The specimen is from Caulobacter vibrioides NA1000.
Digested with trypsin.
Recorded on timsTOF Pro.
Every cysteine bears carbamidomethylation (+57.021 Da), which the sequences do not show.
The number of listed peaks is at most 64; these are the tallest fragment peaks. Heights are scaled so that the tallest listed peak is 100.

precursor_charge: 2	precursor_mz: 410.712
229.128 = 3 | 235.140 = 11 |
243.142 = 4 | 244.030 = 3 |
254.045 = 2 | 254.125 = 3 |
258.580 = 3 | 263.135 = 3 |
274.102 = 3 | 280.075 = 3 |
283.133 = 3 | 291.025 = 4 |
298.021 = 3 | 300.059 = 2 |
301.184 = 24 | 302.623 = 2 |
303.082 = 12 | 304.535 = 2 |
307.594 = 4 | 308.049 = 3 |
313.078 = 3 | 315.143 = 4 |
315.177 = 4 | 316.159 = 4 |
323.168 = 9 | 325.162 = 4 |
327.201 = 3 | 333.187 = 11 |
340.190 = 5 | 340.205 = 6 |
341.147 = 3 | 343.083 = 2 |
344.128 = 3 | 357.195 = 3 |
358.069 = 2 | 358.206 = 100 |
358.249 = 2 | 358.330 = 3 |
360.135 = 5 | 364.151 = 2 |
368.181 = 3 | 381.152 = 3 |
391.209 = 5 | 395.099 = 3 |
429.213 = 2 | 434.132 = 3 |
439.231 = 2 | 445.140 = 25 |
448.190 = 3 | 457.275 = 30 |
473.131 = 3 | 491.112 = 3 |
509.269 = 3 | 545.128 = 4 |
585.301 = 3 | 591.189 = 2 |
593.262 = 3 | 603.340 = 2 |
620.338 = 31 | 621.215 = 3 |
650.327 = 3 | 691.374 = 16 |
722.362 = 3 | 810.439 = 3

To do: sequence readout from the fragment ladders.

Precursor (2+) at m/z 410.712: neutral mass 819.409 Da.

y ions read from the C-terminal end; the starting point is water plus a proton (19.018):
y(n) 301.184: +282.166 = a stretch of undetermined residues
y(n) 358.206: +57.022 = G
y(n) 457.275: +99.069 = V
y(n) 620.338: +163.063 = Y
y(n) 691.374: +71.036 = A
From the last y ion to the intact peptide (MH+): 129.04 = E

Result: EAYVG[282.166 Da], incomplete where a mass is shown.

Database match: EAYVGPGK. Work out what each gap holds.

PGK weighs 282.169, for the gap of 282.166.
The whole peptide comes to 819.413 Da, against 819.409 measured.

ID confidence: 99%
Marked peaks:
358.206: y4
620.338: y6
457.275: y5
301.184: y3
691.374: y7
364.151: b3